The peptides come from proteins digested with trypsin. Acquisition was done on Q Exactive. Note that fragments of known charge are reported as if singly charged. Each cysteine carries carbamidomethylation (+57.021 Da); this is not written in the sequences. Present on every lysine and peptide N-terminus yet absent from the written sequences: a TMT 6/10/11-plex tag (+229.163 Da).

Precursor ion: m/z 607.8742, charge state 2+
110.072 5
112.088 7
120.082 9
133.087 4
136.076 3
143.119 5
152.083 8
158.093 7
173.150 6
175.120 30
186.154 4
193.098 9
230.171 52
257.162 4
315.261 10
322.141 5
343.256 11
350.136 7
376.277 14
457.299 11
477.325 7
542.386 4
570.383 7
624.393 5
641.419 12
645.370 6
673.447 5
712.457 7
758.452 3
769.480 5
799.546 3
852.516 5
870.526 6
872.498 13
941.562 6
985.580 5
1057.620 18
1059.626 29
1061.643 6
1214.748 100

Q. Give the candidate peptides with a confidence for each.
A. LNIAAGTAVR
Estimated confidence: almost certain

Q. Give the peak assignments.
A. R-NH3 immonium at 112.088 | y1-NH3+ at 158.093 | y1+ at 175.120 | tag ion at 230.171 | y2-NH3+ at 257.162 | a1+ at 315.261 | b1+ at 343.256 | b2+ at 457.299 | a3+ at 542.386 | b3+ at 570.383 | b4-NH3+ at 624.393 | b4+ at 641.419 | y7+ at 645.370 | b5+ at 712.457 | y8+ at 758.452 | b6+ at 769.480 | b7-H2O+ at 852.516 | b7+ at 870.526 | y9+ at 872.498 | b8+ at 941.562 | precursor+ at 1214.748

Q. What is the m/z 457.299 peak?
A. At m/z 457.299 the ion is b2+, which denotes the first 2 residues (LN), charge 1+.